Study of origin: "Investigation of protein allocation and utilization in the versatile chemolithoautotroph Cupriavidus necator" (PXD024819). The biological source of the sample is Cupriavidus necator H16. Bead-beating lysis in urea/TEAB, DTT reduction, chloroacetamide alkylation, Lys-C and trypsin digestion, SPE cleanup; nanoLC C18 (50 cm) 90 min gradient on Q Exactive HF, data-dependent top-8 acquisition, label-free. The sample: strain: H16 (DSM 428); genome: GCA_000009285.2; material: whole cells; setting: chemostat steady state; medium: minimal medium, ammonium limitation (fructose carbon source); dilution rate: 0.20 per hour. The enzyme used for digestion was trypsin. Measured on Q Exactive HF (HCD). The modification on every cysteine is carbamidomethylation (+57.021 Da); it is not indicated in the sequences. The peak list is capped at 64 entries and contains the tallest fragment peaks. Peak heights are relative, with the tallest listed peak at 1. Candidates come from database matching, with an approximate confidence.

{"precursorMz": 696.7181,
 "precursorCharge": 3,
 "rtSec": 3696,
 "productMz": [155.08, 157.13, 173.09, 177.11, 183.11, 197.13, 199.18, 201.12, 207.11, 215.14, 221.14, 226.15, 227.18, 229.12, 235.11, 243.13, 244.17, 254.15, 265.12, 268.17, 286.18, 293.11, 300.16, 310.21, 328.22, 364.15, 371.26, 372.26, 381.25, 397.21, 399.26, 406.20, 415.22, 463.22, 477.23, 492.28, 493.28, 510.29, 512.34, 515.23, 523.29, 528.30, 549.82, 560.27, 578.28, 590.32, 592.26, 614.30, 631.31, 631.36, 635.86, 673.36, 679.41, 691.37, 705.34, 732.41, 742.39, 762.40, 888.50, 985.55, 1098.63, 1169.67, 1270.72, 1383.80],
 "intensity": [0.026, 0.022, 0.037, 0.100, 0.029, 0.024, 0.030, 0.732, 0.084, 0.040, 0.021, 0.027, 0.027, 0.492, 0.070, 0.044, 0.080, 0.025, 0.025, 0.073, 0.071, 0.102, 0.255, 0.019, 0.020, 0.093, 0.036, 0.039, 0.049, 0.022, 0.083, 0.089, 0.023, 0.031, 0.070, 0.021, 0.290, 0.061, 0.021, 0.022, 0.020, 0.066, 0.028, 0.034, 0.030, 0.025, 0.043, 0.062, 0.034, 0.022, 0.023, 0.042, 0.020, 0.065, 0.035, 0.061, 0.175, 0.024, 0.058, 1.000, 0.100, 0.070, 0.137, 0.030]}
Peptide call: DLAYELITAIPGVTCVKPK, probability 0.99
PTMs: only the fixed ones
Theoretical neutral mass: 2087.1337 Da
Precursor mass error: -0.6 ppm
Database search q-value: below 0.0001
Protein: alanine transaminase (H16_A2267, Q0K9F7)
Taxon: Cupriavidus necator
Order not shown by the fragments: D1-L2, G12-V13, C15-V16, P18-K19
Fragment matches: int PG 155.08, int TA 173.09, int IT-H2O 197.13, int LI-CO 199.18, a2 201.12, int AY-CO 207.11, int IT 215.14, y2-H2O 226.15, int LI 227.18, b2 229.12, int AY 235.11, int EL 243.13, y2 244.17, int PGV 254.15, int YE-CO 265.12, int IPG 268.17, int ITA 286.18, int YE 293.11, b3 300.16, int LIT-H2O 310.21, int LIT 328.22, int AYE 364.15, y3 372.26, int LITA 399.26, int YEL 406.20, b4 463.22, int LAYE 477.23, y9++ 493.28, int PGVTC 515.23, y10++ 549.82, b5 592.26, int PGVTCV 614.30, y5 631.36, y12++ 635.86, b6 705.34, y6 732.41, y8 888.50, y9 985.55, y10 1098.63, y11 1169.67, y12 1270.72, y13 1383.80